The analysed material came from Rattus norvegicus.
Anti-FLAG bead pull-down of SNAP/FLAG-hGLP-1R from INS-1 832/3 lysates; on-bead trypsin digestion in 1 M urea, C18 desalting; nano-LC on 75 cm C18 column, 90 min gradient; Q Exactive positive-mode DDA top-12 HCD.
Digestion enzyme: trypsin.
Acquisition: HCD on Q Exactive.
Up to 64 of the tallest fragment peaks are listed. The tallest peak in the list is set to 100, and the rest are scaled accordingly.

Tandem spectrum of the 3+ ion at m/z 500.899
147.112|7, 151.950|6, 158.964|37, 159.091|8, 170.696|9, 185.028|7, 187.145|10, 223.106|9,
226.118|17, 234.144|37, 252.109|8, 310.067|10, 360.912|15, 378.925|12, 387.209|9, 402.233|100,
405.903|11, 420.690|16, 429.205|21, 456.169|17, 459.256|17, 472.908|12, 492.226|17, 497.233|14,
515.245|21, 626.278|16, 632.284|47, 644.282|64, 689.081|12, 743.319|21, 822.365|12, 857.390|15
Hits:
1) KQEEEPQDDPASK, confident
Modified residues: none | Calculated monoisotopic mass: 1499.6740 Da | Intensity explained: 65% | Bond coverage: 6 of 12 | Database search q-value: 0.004 | Observed mass: 1499.675 Da | Order not shown by the fragments: K1-E4, P6-Q7, P10-A11
What each peak is: 147.112 y1; 234.144 y2; 402.233 y4; 632.284 y6; 857.390 y8; 429.205 y8 2+; 515.245 b4; 644.282 b5; 743.319 y7-NH3; 420.690 y8-NH3 2+; 497.233 b4-H2O; 626.278 b5-H2O; 226.118 internal PQ; 456.169 internal PQDD